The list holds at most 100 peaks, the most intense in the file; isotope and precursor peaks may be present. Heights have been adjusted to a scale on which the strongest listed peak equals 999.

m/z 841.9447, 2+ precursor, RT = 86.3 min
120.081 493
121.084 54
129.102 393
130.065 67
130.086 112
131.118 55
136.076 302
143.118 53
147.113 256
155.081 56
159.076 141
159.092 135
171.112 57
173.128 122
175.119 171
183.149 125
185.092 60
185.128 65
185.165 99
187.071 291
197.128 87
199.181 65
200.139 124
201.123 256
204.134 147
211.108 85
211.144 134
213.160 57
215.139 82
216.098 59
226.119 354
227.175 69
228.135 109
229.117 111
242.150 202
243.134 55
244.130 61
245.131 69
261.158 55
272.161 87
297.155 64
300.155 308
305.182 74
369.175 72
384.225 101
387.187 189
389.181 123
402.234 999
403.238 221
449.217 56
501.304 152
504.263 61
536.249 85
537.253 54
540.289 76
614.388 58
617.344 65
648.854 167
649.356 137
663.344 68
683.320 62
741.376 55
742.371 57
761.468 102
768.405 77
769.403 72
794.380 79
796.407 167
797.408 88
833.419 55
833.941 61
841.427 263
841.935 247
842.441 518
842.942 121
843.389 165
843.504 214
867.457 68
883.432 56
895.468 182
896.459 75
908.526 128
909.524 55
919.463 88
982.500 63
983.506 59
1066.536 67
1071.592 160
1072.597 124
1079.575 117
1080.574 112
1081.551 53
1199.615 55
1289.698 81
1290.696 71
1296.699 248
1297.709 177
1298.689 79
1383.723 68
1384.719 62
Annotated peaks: [(147.11, "y1"), (204.13, "y2"), (305.18, "y3"), (402.23, "y4"), (501.30, "y5"), (614.39, "y6"), (908.53, "y8"), (1071.59, "y9"), (1296.70, "y11"), (648.85, "y11²⁺"), (1383.72, "y12"), (187.07, "b2"), (300.16, "b3"), (387.19, "b4"), (129.10, "y1-H2O"), (130.09, "y1-NH3"), (384.23, "y4-H2O"), (369.18, "b4-H2O"), (159.08, "a2"), (272.16, "a3"), (173.13, "int. LS-CO"), (185.09, "int. SP"), (185.13, "int. AL"), (185.17, "int. LV-CO"), (197.13, "int. VP"), (201.12, "int. LS"), (213.16, "int. LV"), (226.12, "int. PQ"), (261.16, "int. FL"), (389.18, "int. PQY"), (536.25, "int. PQYF"), (683.32, "int. PQYFF"), (796.41, "int. PQYFFL"), (120.08, "immonium F"), (136.08, "immonium Y"), (121.08, "immonium F isotope"), (403.24, "y4 isotope"), (537.25, "int. PQYF isotope"), (649.36, "y11²⁺ isotope"), (797.41, "int. PQYFFL isotope"), (909.52, "y8 isotope"), (1072.60, "y9 isotope"), (1297.71, "y11 isotope"), (1384.72, "y12 isotope")]
Peptide matches:
#1 DALSPQYFFLVPTGK [0.99]
Elemental formula: C81H119N17O22
Error: +2.0 ppm
Explained intensity: 57%
Backbone bonds with an ion: 11 of 14
Observed mass: 1681.875 Da

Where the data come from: This sample is of Nasonia vitripennis origin. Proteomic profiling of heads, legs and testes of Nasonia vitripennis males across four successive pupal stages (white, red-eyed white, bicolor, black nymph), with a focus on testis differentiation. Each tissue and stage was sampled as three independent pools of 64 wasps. Digestion was done with trypsin. The data come from Q Exactive HF.